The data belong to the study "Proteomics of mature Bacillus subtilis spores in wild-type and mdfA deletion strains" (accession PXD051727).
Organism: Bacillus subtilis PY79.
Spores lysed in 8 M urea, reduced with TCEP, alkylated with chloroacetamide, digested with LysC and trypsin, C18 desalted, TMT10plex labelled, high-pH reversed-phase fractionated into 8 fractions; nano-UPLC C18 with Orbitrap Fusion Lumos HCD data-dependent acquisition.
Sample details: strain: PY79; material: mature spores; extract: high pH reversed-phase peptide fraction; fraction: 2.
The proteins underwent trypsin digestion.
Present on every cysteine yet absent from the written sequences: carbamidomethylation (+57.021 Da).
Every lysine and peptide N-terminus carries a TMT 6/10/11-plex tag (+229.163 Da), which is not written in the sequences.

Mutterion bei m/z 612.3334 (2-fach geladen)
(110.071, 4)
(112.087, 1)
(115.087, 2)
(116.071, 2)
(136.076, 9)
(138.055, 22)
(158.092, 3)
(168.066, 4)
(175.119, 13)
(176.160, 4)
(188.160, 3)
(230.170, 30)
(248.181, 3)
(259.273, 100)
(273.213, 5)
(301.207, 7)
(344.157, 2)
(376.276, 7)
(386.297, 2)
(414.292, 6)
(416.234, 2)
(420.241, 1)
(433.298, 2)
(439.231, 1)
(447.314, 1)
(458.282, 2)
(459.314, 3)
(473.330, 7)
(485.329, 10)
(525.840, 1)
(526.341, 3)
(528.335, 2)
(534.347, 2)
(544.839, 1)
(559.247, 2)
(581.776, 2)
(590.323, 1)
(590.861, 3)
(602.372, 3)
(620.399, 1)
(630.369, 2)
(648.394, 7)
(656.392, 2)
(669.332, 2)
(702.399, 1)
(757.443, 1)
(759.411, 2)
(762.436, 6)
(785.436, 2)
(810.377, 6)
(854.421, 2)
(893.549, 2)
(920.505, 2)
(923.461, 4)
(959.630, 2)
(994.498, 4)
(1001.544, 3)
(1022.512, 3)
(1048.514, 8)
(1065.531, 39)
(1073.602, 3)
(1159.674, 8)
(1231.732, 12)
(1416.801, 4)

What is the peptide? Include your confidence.
AIAYNTGER (0.99)

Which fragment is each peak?
  175.119 y1 +R
  810.377 y7
  923.461 y8 +I
  301.207 b1 +A
  414.292 b2 +I
  485.329 b3 +A
  648.394 b4 +Y
  762.436 b5 +N
  920.505 b7 +TG
  158.092 y1-NH3
  344.157 y3-NH3
  559.247 y5-NH3
  273.213 a1
  386.297 a2
  620.399 a4
  112.087 imm. R-NH3
  136.076 imm. Y
  230.170 cleaved tag

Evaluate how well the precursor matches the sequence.
The m/z should be 612.3327 in theory, so the error is +1.1 ppm.

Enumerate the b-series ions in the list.
b1, b2, b3, b4, b5 and b7.